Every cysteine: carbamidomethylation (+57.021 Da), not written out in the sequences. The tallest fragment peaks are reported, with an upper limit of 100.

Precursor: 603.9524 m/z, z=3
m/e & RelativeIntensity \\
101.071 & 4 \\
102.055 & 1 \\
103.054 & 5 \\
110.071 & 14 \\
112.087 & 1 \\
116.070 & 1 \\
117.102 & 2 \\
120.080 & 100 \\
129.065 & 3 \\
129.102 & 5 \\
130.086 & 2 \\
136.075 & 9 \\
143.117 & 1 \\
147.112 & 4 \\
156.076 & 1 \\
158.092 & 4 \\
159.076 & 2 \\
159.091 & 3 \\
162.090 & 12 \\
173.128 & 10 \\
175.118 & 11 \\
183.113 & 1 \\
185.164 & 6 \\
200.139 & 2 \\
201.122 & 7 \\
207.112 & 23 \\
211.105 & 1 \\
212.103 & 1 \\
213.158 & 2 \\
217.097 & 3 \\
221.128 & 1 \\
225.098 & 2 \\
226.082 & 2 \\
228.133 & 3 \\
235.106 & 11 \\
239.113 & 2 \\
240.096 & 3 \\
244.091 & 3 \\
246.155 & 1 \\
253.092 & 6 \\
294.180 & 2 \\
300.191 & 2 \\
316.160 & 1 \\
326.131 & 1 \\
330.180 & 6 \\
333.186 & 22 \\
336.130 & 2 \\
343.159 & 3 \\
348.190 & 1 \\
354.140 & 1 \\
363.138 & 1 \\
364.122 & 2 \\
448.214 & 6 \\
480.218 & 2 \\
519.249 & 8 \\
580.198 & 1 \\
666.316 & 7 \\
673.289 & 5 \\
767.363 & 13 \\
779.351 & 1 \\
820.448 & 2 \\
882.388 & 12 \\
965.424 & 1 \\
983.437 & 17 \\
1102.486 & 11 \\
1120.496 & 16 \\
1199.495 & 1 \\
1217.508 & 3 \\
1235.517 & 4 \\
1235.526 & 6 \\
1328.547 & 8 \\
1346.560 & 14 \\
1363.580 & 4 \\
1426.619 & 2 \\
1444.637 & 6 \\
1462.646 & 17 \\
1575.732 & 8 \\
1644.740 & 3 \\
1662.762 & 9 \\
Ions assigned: 175.12 -> y1, 246.16 -> y2, 333.19 -> y3, 448.21 -> y4, 519.25 -> y5, 666.32 -> y6, 767.36 -> y7, 882.39 -> y8, 983.44 -> y9, 1120.50 -> y10, 1235.53 -> y11, 1363.58 -> y12, 1462.65 -> y13, 1575.73 -> y14, 1662.76 -> y15, 235.11 -> b2, 348.19 -> b3, 158.09 -> y1-NH3, 316.16 -> y3-NH3, 965.42 -> y9-H2O, 1102.49 -> y10-H2O, 1217.51 -> y11-H2O, 1346.56 -> y12-NH3, 673.29 -> y12-H2O++, 1444.64 -> y13-H2O, 1644.74 -> y15-H2O, 217.10 -> b2-H2O, 330.18 -> b3-H2O, 207.11 -> a2, 159.08 -> internal SA, 173.13 -> internal SI-CO, 183.11 -> internal SI-H2O, 185.16 -> internal IV-CO, 200.14 -> internal VQ-CO, 201.12 -> internal SI, 213.16 -> internal IV, 225.10 -> internal DH-CO, 228.13 -> internal VQ, 239.11 -> internal HT, 244.09 -> internal QD, 253.09 -> internal DH, 300.19 -> internal SIV, 336.13 -> internal DHT-H2O, 343.16 -> internal VQD, 354.14 -> internal DHT, 480.22 -> internal VQDH, 101.07 -> Imm-Q, 110.07 -> Imm-H, 112.09 -> Imm-R-NH3, 120.08 -> Imm-F
Ranked matches:
1) FSIVQDHTDTFADSAR (99%)
PTMs: none; Elemental formula: C78H116N22O28; Calculated monoisotopic mass: 1808.8329 Da; Cleavages seen: 15 of 15; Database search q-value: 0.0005; Observed mass: 1808.835 Da; Order not fixed by the main ion series: none

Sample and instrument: The protease used was trypsin. Instrument = Q Exactive. These are deconvoluted peaks, so an ion of higher charge, the precursor included, can appear at its 1+ m/z.